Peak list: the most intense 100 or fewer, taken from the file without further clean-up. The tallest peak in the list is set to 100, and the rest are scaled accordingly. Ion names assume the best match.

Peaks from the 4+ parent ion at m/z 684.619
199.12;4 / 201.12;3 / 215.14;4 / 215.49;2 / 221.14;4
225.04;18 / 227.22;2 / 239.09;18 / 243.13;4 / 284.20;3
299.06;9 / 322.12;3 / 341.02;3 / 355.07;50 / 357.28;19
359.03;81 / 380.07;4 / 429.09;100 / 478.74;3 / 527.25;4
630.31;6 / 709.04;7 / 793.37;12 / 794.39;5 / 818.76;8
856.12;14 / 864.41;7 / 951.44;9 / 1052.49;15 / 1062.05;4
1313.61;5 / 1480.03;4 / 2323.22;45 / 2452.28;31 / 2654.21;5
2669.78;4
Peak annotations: 630.31 is y(5); 793.37 is y(6) +Y; 864.41 is y(7) +A; 951.44 is y(8) +S; 1052.49 is y(9) +T; 1062.05 is y(18)++; 2323.22 is y(20) +SL; 2452.28 is y(21) +E; 284.20 is b(3) +GII
Rank 1: GIIESLDLLRPIYSLTSAYGH(+57.02)FGR (speculative)
Observed mass: 2734.447 Da

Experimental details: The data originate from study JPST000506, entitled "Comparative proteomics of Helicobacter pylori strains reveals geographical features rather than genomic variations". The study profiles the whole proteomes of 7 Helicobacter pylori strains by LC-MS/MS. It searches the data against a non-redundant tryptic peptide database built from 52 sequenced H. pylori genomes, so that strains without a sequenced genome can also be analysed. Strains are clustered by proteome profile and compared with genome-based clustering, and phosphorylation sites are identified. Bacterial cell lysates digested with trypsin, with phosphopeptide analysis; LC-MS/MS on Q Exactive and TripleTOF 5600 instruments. Experimental condition: organism: Helicobacter pylori. Digested with trypsin.